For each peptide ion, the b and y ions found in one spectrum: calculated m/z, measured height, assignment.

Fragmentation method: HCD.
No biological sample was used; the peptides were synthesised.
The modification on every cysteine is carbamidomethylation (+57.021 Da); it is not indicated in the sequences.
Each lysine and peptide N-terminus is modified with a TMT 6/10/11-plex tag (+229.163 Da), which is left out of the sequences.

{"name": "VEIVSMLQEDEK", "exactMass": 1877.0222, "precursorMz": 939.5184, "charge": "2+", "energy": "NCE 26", "msms": [[329.239, 46, "b1"], [376.276, 54, "y1"], [458.281, 62, "b2"], [505.318, 100, "y2"], [571.365, 76, "b3"], [620.345, 31, "y3"], [670.434, 62, "b4"], [749.388, 17, "y4"], [757.466, 28, "b5"], [877.446, 35, "y5"], [888.506, 38, "b6"], [990.531, 41, "y6"], [1001.590, 37, "b7"], [1121.571, 21, "y7"], [1129.649, 17, "b8"], [1208.603, 70, "y8"], [1258.691, 18, "b9"], [1307.671, 44, "y9"], [1373.718, 68, "b10"], [1420.755, 25, "y10"], [1502.761, 20, "b11"], [1549.798, 34, "y11"]]}

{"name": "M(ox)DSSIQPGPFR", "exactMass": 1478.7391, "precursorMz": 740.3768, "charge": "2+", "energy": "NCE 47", "msms": [[175.119, 100, "y1"], [322.187, 7, "y2"], [377.206, 7, "b1"], [419.240, 21, "y3"], [476.262, 13, "y4"], [492.233, 7, "b2"], [573.314, 79, "y5"], [579.265, 4, "b3"], [666.297, 14, "b4"], [701.373, 8, "y6"], [779.381, 3, "b5"], [814.457, 20, "y7"], [901.489, 16, "y8"], [988.521, 46, "y9"], [1103.548, 16, "y10"], [1158.566, 3, "b9"]]}

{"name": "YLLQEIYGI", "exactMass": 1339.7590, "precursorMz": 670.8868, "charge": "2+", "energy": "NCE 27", "msms": [[132.102, 5, "y1"], [189.123, 16, "y2"], [352.187, 38, "y3"], [465.271, 2, "y4"], [506.318, 7, "b2"], [594.313, 1, "y5"], [619.402, 20, "b3"], [747.460, 17, "b4"], [876.503, 100, "b5"], [989.587, 93, "b6"], [1152.650, 10, "b7"], [1209.672, 8, "b8"]]}

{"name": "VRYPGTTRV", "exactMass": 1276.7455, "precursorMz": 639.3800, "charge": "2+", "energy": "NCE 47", "msms": [[118.086, 10, "y1"], [274.187, 24, "y2"], [329.239, 100, "b1"], [373.232, 10, "b4^2"], [375.235, 14, "y3"], [401.742, 17, "b5^2"], [452.266, 7, "b6^2"], [475.264, 10, "y8^2"], [485.340, 83, "b2"], [502.790, 17, "b7^2"], [533.304, 17, "y5"], [580.841, 31, "b8^2"], [630.357, 83, "y6"], [648.403, 14, "b3"], [793.420, 34, "y7"], [802.477, 10, "b5"]]}

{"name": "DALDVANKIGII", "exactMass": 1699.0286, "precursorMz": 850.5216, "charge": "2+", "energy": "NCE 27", "msms": [[345.197, 17, "b1"], [416.234, 9, "b2"], [529.318, 12, "b3"], [643.379, 30, "b8^2"], [644.345, 37, "b4"], [699.922, 65, "b9^2"], [728.432, 33, "b10^2"], [743.414, 9, "b5"], [772.549, 4, "y5"], [784.974, 100, "b11^2"], [814.451, 6, "b6"], [886.592, 7, "y6"], [928.494, 2, "b7"], [957.629, 9, "y7"], [1056.698, 20, "y8"], [1171.725, 8, "y9"], [1284.809, 3, "y10"], [1355.846, 5, "y11"]]}

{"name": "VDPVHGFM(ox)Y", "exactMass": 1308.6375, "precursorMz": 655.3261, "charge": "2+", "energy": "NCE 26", "msms": [[329.117, 28, "y2"], [329.239, 8, "b1"], [389.226, 20, "b5^2"], [417.737, 61, "b6^2"], [444.266, 82, "b2"], [476.185, 8, "y3"], [491.271, 52, "b7^2"], [533.206, 10, "y4"], [541.318, 8, "b3"], [564.789, 100, "b8^2"], [640.387, 68, "b4"], [670.265, 42, "y5"], [777.446, 66, "b5"], [834.467, 19, "b6"], [866.387, 35, "y7"], [981.536, 22, "b7"]]}